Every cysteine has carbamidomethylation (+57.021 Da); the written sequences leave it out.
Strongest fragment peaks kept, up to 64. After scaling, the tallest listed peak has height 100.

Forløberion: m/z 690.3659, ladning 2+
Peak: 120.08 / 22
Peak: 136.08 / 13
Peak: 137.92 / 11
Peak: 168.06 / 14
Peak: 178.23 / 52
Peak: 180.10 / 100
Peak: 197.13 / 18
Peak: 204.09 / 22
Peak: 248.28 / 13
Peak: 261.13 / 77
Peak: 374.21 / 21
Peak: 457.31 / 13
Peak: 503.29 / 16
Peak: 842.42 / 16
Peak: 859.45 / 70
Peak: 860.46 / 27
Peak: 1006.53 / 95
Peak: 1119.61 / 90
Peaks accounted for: {"y4": 503.29, "y8": 859.45, "y9": 1006.53, "y10": 1119.61, "b2": 261.13, "b3": 374.21, "y8-NH3": 842.42, "b2-CH4SO": 197.13, "immonium F": 120.08}
Candidate: LM(+15.99)LFGIGELQDK (0.90)
PTMs: oxidation on M2 | Formula: C62H102N14O19S | Theoretical neutral mass: 1378.7166 Da | Mass error: +0.4 ppm | Intensity explained: 62% | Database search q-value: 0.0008 | From protein: Protein UXT homolog (LOC113498754, A0A7E5W262) | Organism: Trichoplusia ni

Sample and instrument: The study's record names Spodoptera frugiperda and Trichoplusia ni. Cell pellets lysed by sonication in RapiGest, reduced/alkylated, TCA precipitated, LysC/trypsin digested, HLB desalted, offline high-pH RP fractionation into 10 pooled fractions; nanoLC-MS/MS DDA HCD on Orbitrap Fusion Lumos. The sample was digested using trypsin. Where isotope peaks gave a fragment's charge, it was converted to its singly charged m/z.